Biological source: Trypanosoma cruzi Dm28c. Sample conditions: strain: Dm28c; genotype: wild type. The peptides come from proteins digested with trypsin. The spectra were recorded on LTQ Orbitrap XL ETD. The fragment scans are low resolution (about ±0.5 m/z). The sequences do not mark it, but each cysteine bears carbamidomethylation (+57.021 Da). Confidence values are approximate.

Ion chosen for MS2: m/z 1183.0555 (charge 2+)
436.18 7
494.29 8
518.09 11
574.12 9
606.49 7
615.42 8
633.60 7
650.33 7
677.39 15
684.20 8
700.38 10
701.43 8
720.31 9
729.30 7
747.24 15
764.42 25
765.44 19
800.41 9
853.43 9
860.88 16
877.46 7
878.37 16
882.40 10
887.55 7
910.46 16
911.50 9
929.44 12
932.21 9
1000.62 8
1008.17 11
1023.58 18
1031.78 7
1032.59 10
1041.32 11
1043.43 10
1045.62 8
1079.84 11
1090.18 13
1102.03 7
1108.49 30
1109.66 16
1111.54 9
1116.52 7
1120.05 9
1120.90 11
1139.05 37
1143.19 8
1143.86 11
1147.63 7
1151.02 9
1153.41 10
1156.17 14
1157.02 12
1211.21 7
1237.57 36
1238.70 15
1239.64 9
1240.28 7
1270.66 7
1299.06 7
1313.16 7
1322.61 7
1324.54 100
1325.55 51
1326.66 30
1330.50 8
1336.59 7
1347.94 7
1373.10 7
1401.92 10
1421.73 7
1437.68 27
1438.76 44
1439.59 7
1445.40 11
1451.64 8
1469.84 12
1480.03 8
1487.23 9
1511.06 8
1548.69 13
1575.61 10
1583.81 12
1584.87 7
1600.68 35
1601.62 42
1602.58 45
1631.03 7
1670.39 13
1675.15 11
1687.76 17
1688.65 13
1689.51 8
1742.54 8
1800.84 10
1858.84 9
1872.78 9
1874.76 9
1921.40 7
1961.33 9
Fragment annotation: y5 at 606.49; y6 at 677.39; y7 at 764.42; y8 at 877.46; y10 at 1108.49; y11 at 1237.57; y12 at 1324.54; y13 at 1437.68; y14 at 1600.68; y17^2 at 929.44; b15 at 1601.62; b18 at 1872.78; y21-H2O^2 at 1116.52; b8-H2O at 747.24; b9-H2O at 910.46; y14-NH3 or b15-H2O at 1583.81; b9-H2O+i at 911.50; y10+i at 1109.66; y11+i at 1238.70; y12+i at 1325.55; b15+i at 1602.58
Candidate: DGYTASGLYISECALSALQM[Oxidation]AK 99%
Theoretical neutral mass: 2364.0977 Da; Share of listed intensity explained: 39%; Observed mass: 2364.096 Da; Stretches of unproven order: D1-A5, S6-L8, C13-A14, Q19-K22